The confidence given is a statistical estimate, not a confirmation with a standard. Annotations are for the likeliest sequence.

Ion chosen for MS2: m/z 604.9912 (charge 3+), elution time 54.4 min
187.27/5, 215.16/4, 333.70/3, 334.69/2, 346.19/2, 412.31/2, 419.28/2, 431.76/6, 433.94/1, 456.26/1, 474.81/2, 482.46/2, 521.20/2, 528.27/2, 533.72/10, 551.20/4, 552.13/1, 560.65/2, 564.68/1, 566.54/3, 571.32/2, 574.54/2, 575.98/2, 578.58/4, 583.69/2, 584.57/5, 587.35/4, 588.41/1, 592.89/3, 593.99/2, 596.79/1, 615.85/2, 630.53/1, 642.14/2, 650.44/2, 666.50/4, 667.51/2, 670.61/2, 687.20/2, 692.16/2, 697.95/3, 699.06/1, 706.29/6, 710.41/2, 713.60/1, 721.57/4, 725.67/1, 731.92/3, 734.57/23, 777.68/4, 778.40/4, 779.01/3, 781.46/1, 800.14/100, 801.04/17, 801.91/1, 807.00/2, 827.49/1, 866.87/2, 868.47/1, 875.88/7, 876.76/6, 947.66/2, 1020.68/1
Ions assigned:
947.66 → y8
734.57 → y14²⁺
800.14 → y15²⁺
533.72 → y15³⁺
215.16 → b2
482.46 → b10²⁺
697.95 → b14²⁺
187.27 → a2
Matches:
#1 TIMGGAVHVPGNLFFPR (99%)
Mods: none | Precursor mass error: +0.7 ppm | Share of listed intensity explained: 50% | Bond coverage: 5 of 16 | Protein match: Inosineuridine preferring nucleoside hydrolase family protein (ACA1_101060, L8GG65) | Protein positions: 174-190 | Cleavage: one end was not made by the enzyme | Order taken from the database: T1-I2, G4-V9, G11-F14, F15-R17

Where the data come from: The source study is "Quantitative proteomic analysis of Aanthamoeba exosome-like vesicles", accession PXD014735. The material is from Acanthamoeba castellanii. The peptides result from digestion with trypsin. Instrument used: LTQ Orbitrap. Fragmentation used: CID. Fragments were measured at unit resolution, so match them within 0.5 m/z.